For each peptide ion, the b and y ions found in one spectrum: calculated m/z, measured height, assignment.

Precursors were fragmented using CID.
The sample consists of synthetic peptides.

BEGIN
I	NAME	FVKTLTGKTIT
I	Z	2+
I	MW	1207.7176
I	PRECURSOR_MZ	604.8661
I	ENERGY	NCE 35
Peak m/z|abundance|Annotation
233.150|3.00|y2
247.144|5.00|b2
334.197|1.00|y3
375.239|10.00|b3
438.271|3.00|b8++
462.292|2.00|y4
476.287|6.00|b4
481.798|26.00|y9++
488.795|11.00|b9++
519.314|8.00|y5
531.332|23.00|y10++
545.337|100.00|b10++
589.371|8.00|b5
620.361|12.00|y6
690.419|12.00|b6
733.445|10.00|y7
747.440|3.00|b7
834.493|21.00|y8
875.535|34.01|b8
962.588|10.00|y9
976.583|11.00|b9
1089.667|5.00|b10
END

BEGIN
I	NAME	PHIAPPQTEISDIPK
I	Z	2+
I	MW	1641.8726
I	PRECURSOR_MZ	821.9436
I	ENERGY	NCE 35
Peak m/z|abundance|Annotation
235.119|9.00|b2
244.166|2.00|y2
348.203|9.00|b3
357.250|4.00|y3
419.240|18.99|b4
516.293|2.00|b5
559.309|2.00|y5
613.346|4.00|b6
643.822|3.00|b12++
648.346|1.00|y12++
672.393|2.00|y6
700.364|2.00|b13++
704.888|2.00|y13++
741.404|2.00|b7
748.891|2.00|b14++
773.417|8.00|y14++
801.435|1.00|y7
902.483|2.00|y8
971.495|3.00|b9
1084.579|2.00|b10
1127.594|5.00|y10
1171.611|1.00|b11
1224.647|100.00|y11
1286.638|13.00|b12
1295.684|32.01|y12
1399.722|15.00|b13
1408.768|18.99|y13
END

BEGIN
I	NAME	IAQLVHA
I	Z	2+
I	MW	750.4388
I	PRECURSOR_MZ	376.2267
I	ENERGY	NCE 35
Peak m/z|abundance|Annotation
185.128|42.99|b2
227.114|9.00|y2
284.166|20.00|y5++
313.187|18.99|b3
319.685|3.00|y6++
326.182|18.01|y3
331.703|22.00|b6++
426.271|15.00|b4
439.266|30.00|y4
525.340|6.00|b5
567.325|100.00|y5
638.362|26.00|y6
END

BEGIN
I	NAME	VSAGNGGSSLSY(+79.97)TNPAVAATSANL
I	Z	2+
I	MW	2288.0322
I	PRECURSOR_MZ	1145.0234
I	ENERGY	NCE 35
Peak m/z|abundance|Annotation
404.214|5.00|y4
429.209|8.00|b5
486.231|2.00|b6
505.262|20.00|y5
576.299|17.00|y6
630.284|13.00|b8
647.336|79.00|y7
717.316|2.00|b9
746.404|13.00|y8
817.441|3.00|y9
830.400|14.00|b10
914.494|100.00|y10
917.432|11.00|b11
1028.537|18.01|y11
1129.585|8.00|y12
1160.462|4.00|b12
1261.510|18.01|b13
1372.614|10.00|y13
1375.553|74.02|b14
1459.646|24.00|y14
1472.605|2.00|b15
1543.642|11.00|b16
1572.731|3.00|y15
1642.711|93.02|b17
1659.763|10.00|y16
1713.748|29.00|b18
1784.785|26.00|b19
1972.865|2.00|b21
END